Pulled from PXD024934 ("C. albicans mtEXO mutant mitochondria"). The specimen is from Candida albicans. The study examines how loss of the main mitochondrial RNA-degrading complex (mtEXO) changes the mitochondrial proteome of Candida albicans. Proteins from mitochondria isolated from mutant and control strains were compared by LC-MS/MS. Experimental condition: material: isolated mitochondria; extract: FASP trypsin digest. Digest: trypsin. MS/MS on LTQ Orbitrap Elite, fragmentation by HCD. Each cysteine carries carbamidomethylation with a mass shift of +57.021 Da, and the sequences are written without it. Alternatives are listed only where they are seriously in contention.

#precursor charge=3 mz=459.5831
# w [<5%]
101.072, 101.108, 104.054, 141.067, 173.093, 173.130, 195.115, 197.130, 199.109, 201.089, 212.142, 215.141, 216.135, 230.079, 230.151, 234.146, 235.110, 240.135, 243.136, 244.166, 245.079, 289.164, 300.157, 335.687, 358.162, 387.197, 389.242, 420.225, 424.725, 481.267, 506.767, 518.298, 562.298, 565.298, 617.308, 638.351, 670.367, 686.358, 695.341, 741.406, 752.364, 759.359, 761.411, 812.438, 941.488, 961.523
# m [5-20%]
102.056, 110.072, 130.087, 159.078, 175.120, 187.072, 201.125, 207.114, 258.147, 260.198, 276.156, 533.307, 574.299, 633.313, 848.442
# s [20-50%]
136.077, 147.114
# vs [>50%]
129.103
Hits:
  TKGELSKDELEK (confidence 99%)
Bonds covered: 9 of 11
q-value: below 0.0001
Species: Candida albicans
Interpreted peaks:
147.114: y1
276.156: y2
389.242: y3
633.313: y5
761.411: y6
848.442: y7
424.725: y7²⁺
961.523: y8
481.267: y8²⁺
574.299: y10²⁺
638.351: y11²⁺
230.151: b2
129.103: y1-H2O
130.087: y1-NH3
258.147: y2-H2O
565.298: y10-H2O²⁺
212.142: b2-H2O
300.157: b6-NH3²⁺
358.162: int(DEL)
101.108: imm. K
102.056: imm. E
Probable second peptide in the scan: AYEAEAAHGTVTR/3 at m/z 459.23, with y1 175.120, b2 235.110, y5 533.307, y6 670.367, y7 741.406, y8 812.438, y9 941.488